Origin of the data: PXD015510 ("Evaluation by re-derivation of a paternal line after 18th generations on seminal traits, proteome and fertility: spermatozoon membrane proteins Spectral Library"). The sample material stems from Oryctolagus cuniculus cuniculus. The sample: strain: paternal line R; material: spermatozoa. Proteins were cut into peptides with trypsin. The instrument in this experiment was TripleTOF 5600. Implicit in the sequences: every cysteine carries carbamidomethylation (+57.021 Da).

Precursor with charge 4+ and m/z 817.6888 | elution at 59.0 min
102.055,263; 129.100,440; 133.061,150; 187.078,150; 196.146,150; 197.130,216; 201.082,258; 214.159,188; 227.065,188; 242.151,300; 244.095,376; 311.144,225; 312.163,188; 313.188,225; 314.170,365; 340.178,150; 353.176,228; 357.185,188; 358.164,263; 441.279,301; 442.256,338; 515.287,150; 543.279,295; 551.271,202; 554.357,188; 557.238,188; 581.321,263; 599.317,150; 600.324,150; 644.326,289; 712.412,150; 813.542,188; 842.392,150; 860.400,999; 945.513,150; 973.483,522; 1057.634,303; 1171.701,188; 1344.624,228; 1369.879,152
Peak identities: 1057.63: y9, 543.28: b5, 644.33: b6 +T, 860.40: b8 +TD, 973.48: b9 +L, 551.27: b10++ +Q, 1344.62: b12 +DQ, 441.28: y4-H2O, 842.39: b8-H2O, 313.19: int(QIA), 314.17: int(IAE), 102.06: immonium E
Rank 1: KLDGETTDLQDQIAELQAQIDELKIQLAK (90%)
Modifications: none
Formula: C141H239N37O51
Calculated mass: 3266.7246 Da
Error: +0.5 ppm
Cleavages seen: 7 of 28
Source protein: Myosin-10 (MYH10, A0A5F9CXR1)
Protein's organism: Oryctolagus cuniculus
Order not fixed by the main ion series: K1-E5, T7-D8, D11-Q12, I13-I20, D21-K29